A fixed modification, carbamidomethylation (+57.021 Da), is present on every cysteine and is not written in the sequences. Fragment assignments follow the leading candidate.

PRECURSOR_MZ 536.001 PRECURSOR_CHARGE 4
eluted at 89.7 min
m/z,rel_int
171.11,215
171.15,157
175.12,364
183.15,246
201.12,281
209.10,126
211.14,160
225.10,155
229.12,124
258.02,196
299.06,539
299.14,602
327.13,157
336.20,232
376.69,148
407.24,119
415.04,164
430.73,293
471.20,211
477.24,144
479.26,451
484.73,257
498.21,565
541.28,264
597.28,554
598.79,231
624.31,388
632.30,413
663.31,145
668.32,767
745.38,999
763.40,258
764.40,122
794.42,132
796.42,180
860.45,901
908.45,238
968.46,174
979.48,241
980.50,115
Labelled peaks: 175.12: y1+ +R | 498.21: y3+ +YC | 597.28: y4+ +V | 668.32: y5+ +A | 796.42: y6+ +K | 968.46: y8+ +GD | 484.73: y8++ | 541.28: y9++ +L | 598.79: y10++ +D | 663.31: y11++ +E | 336.20: b3+ +VVH | 407.24: b4+ +A | 171.15: a2+ | 471.20: int HAFD
Interpretation: VVHAFDM[+15.9949]EDLGDKAVYCR
Probability correct: 0.99
Could also be: none
Elemental formula: C92H141N25O30S2
Theoretical neutral mass: 2139.9718 Da
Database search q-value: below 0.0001
Protein: CDGSH iron-sulfur domain-containing protein 1 (Cisd1, Q91WS0)
Protein's organism: Mus musculus

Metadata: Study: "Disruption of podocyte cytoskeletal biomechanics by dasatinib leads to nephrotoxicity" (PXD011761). Origin (species): Mus musculus. Recorded for this sample: strain: conditionally immortalized mouse podocyte line; material: differentiated podocytes (cultured cells); treatment: dasatinib; dose: 2 µM; time: 1 h treatment; extract: phosphotyrosine immunoprecipitation, in-gel trypsin digest. The enzyme used for digestion was trypsin. The instrument was Q Exactive.